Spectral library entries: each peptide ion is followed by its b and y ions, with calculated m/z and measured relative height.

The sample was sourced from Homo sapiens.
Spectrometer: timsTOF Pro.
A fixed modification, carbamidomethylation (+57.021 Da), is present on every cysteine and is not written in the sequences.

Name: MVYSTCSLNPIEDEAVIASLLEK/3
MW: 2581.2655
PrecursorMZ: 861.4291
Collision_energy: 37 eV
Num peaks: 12
389.239 60 y(3)
394.180 82 b(3)
582.259 26 b(5)
589.356 46 y(5)
660.393 74 y(6)
763.919 92 y(14)^2
773.477 100 y(7)
872.545 54 y(8)
943.582 92 y(9)
1056.449 58 b(9)
1072.625 61 y(10)
1187.652 35 y(11)

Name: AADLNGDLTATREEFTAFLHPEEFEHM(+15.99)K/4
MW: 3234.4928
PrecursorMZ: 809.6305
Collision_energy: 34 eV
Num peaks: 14
258.108 71 b(3)
371.193 93 b(4)
431.207 43 y(3)
485.235 62 b(5)
542.257 28 b(6)
600.261 100 y(9)^2
664.826 49 b(13)^2
770.368 51 b(8)
836.361 16 y(6)
871.416 61 b(9)
889.914 57 y(14)^2
1062.456 61 y(8)
1199.515 46 y(9)
1199.601 34 b(12)

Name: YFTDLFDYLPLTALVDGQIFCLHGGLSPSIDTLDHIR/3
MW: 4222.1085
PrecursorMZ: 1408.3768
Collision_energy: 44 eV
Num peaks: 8
412.187 73 b(3)
527.214 100 b(4)
754.421 72 y(6)
787.366 42 b(6)
1065.456 44 b(8)
1076.054 62 y(19)^2
1178.540 66 b(9)
1523.295 61 y(28)^2

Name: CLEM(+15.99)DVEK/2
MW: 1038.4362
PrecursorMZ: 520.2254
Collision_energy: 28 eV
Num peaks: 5
403.165 88 b(3)
490.251 60 y(4)
637.286 52 y(5)
665.227 56 b(5)
766.329 100 y(6)

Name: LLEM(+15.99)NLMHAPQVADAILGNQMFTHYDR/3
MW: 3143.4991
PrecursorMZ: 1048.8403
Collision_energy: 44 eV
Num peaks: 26
453.209 39 y(3)
485.216 43 y(7)^2
549.245 7 y(8)^2
590.268 28 y(4)
606.267 39 y(9)^2
617.296 30 b(5)
634.777 39 y(10)^2
647.818 100 b(11)^2
691.316 67 y(5)
691.320 30 y(11)^2
697.352 60 b(12)^2
732.871 55 b(13)^2
747.862 36 y(12)^2
790.384 33 b(14)^2
825.903 53 b(15)^2
838.384 11 y(6)
876.412 26 y(15)^2
882.445 59 b(16)^2
938.987 41 b(17)^2
969.425 27 y(7)
998.480 5 b(8)
1088.548 43 b(20)^2
1211.526 25 y(9)
1268.548 31 y(10)
1381.632 45 y(11)
1459.673 47 y(25)^2

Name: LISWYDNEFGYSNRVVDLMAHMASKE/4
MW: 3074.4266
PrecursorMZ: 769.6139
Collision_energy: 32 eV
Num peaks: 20
314.207 100 b(3)
500.287 66 b(4)
509.246 75 y(9)^2
565.265 46 y(5)
702.324 18 y(6)
773.361 15 y(7)
778.377 48 b(6)
892.420 50 b(7)
904.402 17 y(8)
925.948 53 y(16)^2
954.459 94 y(17)^2
1017.486 46 y(9)
1021.463 50 b(8)
1027.993 56 y(18)^2
1029.981 39 b(17)^2
1092.514 30 y(19)^2
1132.513 45 y(10)
1149.536 56 y(20)^2
1207.049 62 y(21)^2
1288.581 48 y(22)^2

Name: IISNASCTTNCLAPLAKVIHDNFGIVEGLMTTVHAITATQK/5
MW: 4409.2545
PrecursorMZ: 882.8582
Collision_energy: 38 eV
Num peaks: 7
275.171 69 y(2)
314.207 100 b(3)
586.320 47 b(6)
651.348 56 y(12)^2
732.425 31 y(7)
869.484 46 y(8)
957.992 58 b(18)^2

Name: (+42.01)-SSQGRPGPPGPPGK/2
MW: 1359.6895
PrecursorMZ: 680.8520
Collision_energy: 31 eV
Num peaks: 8
301.187 70 y(3)
455.261 34 y(5)
552.314 42 y(6)
649.367 59 y(7)
706.388 23 y(8)
712.337 100 b(7)
809.390 44 b(8)
906.443 35 b(9)

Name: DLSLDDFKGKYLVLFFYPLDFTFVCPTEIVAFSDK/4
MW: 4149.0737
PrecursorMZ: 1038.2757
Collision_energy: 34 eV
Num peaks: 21
349.172 100 y(3)
496.240 67 y(4)
544.261 34 b(5)
553.790 37 y(10)^2
567.277 46 y(5)
633.805 58 y(11)^2
666.346 39 y(6)
683.340 68 y(12)^2
747.896 34 b(13)^2
756.874 43 y(13)^2
804.438 70 b(14)^2
807.398 40 y(14)^2
877.972 23 b(15)^2
908.472 31 y(8)
1106.573 49 y(10)
1119.568 6 b(10)
1195.620 36 b(20)^2
1266.604 55 y(11)
1269.154 38 b(21)^2
1328.656 36 y(22)^2
1494.784 80 b(13)

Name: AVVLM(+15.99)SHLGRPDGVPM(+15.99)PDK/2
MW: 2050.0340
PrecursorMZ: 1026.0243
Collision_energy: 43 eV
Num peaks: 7
359.193 98 y(3)
383.265 75 b(4)
603.281 49 y(5)
759.371 57 y(7)
867.476 69 b(8)
1127.551 98 y(10)
1184.573 100 y(11)

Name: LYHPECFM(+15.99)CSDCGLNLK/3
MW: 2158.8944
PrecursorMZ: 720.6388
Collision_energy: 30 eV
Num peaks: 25
260.197 32 y(2)
352.692 33 y(6)^2
374.240 21 y(3)
400.673 30 b(6)^2
414.214 100 b(3)
474.208 43 b(7)^2
533.736 33 y(9)^2
544.345 23 y(5)
547.725 36 b(8)^2
607.254 37 y(10)^2
627.741 31 b(9)^2
640.309 32 b(5)
671.257 11 b(10)^2
680.788 31 y(11)^2
704.376 30 y(6)
760.804 43 y(12)^2
800.340 39 b(6)
819.403 34 y(7)
837.296 9 b(13)^2
893.838 27 b(14)^2
906.435 27 y(8)
947.408 38 b(7)
1066.466 50 y(9)
1094.443 19 b(8)
1213.501 30 y(10)

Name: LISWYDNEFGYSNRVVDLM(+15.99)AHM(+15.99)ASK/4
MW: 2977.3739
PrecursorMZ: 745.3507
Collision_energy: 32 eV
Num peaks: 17
314.207 56 b(3)
330.660 68 y(6)^2
404.178 64 y(7)^2
452.217 63 y(4)
500.287 37 b(4)
589.276 33 y(5)
660.313 52 y(6)
663.350 59 b(5)
795.890 100 y(14)^2
807.349 49 y(7)
905.932 14 y(16)^2
920.433 42 y(8)
979.467 37 y(17)^2
1035.460 35 y(9)
1101.009 41 y(19)^2
1160.041 32 b(19)^2
1240.054 5 y(21)^2